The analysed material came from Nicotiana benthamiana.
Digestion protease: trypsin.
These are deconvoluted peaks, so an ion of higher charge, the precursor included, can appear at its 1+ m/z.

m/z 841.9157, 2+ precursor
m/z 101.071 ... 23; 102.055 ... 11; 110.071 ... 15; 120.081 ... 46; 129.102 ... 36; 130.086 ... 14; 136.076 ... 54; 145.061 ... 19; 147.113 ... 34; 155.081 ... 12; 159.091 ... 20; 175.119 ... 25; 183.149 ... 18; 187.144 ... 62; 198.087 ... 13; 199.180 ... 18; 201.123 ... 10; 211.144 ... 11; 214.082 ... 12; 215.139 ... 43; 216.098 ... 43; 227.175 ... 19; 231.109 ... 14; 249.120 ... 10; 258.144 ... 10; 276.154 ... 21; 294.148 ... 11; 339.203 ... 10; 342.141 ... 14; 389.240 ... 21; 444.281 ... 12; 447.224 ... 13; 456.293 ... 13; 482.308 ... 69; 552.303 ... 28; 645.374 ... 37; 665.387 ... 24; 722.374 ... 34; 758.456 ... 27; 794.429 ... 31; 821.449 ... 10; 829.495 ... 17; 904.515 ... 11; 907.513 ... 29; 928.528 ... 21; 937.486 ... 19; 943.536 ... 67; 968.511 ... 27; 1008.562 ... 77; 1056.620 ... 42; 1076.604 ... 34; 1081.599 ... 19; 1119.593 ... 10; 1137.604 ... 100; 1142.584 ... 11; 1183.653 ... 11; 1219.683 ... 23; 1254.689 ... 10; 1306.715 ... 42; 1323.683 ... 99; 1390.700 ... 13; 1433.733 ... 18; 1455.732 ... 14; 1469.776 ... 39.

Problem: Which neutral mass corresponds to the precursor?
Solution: With 1.00728 as the proton mass, (m/z − 1.00728) × 2 = 1681.817 Da.

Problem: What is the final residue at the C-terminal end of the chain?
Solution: K, lysine.

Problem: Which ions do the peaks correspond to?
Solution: y1 147.11, y2 276.15, y3 389.24, y4 552.30, y5 665.39, y6 794.43, y7 907.51, y8 1008.56, y9 1137.60, y10 1323.68, b2 145.06, y1-H2O 129.10, y1-NH3 130.09, y2-H2O 258.14, y9-H2O 1119.59, y11-H2O 1433.73, b3-H2O 214.08, b4-H2O 342.14, imm(Q) 101.07, imm(E) 102.06, imm(Y) 136.08, imm(W) 159.09

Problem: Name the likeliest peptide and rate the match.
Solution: GSSQWETLELYLEK
Probability correct: 99%
Not ruled out: nothing close

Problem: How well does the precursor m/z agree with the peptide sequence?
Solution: theoretical_mz=841.9172; error=-1.8 ppm.

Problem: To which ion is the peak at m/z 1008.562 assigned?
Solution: That peak, m/z 1008.562, is y8: the last 8 residues (TLELYLEK), charge 1+.